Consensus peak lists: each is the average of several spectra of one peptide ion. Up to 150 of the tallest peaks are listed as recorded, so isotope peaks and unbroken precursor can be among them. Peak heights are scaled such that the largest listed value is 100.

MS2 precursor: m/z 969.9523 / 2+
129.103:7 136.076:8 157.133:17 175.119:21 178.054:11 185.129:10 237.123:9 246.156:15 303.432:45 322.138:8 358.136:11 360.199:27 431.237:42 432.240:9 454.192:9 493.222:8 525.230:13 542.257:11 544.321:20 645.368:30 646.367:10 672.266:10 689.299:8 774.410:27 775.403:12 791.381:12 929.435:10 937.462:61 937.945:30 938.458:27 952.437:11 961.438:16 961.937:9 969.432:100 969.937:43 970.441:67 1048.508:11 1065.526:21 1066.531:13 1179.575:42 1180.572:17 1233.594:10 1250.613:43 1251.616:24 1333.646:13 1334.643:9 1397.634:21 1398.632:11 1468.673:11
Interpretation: AIGDNAM[+15.9949]ANQYETLANAR
Conf.: 99%
Modifications: oxidation on M7 | Elemental formula: C79H127N25O30S | Explained intensity: 59% | Order not shown by the fragments: A1-I2, G3-N5, Q10-Y11
Peak annotations:
* 175.119 = y1
* 246.156 = y2
* 360.199 = y3
* 431.237 = y4
* 544.321 = y5
* 645.368 = y6
* 774.410 = y7
* 1065.526 = y9
* 1179.575 = y10
* 1250.613 = y11
* 1468.673 = y13
* 185.129 = b2
* 542.257 = b6
* 689.299 = b7
* 1048.508 = y9-NH3
* 1233.594 = y11-NH3
* 1333.646 = y12-CH4SO
* 454.192 = b5-NH3
* 525.230 = b6-NH3
* 672.266 = b7-NH3
* 157.133 = a2
* 937.945 = precursor-CH4SO++
* 961.438 = precursor-NH3++
* 358.136 = int. GDNA
* 136.076 = imm. Y
* 432.240 = y4 M+1
* 646.367 = y6 M+1
* 775.403 = y7 M+1
* 938.458 = precursor-CH4SO++ M+1
* 961.937 = precursor-NH3++ M+1
* 1066.531 = y9 M+1
* 1180.572 = y10 M+1
* 1251.616 = y11 M+1
* 1334.643 = y12-CH4SO M+1

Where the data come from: Sample organism: Escherichia coli. Precursor fragmentation: HCD.